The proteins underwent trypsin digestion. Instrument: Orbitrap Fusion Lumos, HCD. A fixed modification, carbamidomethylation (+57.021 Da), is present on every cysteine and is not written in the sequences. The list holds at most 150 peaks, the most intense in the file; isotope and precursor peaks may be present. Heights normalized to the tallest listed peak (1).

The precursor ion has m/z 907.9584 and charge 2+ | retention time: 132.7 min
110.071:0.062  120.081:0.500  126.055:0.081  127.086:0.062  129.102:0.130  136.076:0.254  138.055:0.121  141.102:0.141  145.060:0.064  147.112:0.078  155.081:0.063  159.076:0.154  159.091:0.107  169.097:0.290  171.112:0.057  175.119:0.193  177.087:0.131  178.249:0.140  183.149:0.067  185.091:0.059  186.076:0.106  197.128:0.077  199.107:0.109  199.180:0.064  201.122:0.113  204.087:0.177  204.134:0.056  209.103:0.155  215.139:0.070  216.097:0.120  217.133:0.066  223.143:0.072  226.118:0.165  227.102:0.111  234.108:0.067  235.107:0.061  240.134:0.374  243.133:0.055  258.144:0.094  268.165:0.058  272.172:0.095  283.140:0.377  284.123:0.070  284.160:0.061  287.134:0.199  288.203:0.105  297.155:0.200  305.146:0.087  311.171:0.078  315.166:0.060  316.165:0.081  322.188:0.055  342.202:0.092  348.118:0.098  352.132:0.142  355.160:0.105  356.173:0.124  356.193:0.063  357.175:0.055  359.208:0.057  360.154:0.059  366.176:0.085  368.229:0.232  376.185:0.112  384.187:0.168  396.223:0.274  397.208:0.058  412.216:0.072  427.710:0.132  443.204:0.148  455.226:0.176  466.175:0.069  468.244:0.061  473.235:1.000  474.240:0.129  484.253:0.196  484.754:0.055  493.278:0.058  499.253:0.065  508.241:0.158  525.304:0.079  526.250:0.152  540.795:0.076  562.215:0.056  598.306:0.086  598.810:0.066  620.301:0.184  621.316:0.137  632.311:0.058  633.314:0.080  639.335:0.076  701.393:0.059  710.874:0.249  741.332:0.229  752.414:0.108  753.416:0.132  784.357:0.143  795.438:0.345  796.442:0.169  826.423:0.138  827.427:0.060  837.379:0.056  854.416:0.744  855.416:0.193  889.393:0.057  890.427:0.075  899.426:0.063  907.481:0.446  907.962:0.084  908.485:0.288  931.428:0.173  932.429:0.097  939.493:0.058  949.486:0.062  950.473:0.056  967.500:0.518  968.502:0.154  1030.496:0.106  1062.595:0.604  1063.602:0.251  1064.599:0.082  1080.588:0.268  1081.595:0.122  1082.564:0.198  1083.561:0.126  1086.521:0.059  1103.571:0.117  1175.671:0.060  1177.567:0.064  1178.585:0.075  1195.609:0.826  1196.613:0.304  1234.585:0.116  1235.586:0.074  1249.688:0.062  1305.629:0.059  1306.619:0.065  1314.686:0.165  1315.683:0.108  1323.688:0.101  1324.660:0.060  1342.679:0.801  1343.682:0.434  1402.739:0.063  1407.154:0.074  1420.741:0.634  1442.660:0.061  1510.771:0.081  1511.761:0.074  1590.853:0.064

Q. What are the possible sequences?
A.
- AHFSPSNIILDFPAAGSA	0.99

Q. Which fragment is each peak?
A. 473.235 y6, 1195.609 b11, 1342.679 b12, 854.416 b8, 967.500 b9, 120.081 imm F, 1343.682 b12 M+1, 240.134 internal PAA, 1196.613 b11 M+1, 169.097 internal PA, 1080.588 b10, 741.332 b7, 297.155 internal PAAG, 287.134 y4-H2O, 484.253 b9++, 855.416 b8 M+1, 620.301 y7, 455.226 y6-H2O, 384.187 internal PAAGS, 1314.686 a12, 209.103 b2, 968.502 b9 M+1, 159.076 y2-H2O, 443.204 b4, 141.102 internal PA-CO, 826.423 a8, 177.087 y2, 474.240 y6 M+1, 356.173 b3, 1081.595 b10 M+1, 216.097 y3-H2O, 376.185 y5, 1315.683 a12 M+1, 342.202 internal ILD, 305.146 y4, 598.306 b11++, 907.962 precursor++, 316.165 internal FPA, 1510.771 b14, 525.304 internal PSNII, 540.795 b10++, 1178.585 b11-NH3, 412.216 internal PSNI, 234.108 y3, 598.810 b11++ M+1, 145.060 internal GS, 949.486 b9-H2O, 110.071 imm H, 235.107 internal FS, 1324.660 b12-H2O, 827.427 a8 M+1, 315.166 internal SNI, 185.091 internal SP, 360.154 internal DFP, 950.473 b9-NH3, 484.754 b9++ M+1, 357.175 b3 M+1

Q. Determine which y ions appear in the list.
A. y2, y3, y4, y5, y6 and y7.

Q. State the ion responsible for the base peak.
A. m/z 473.235 is assigned as y6, that is, the last 6 residues (PAAGSA), charge 1+.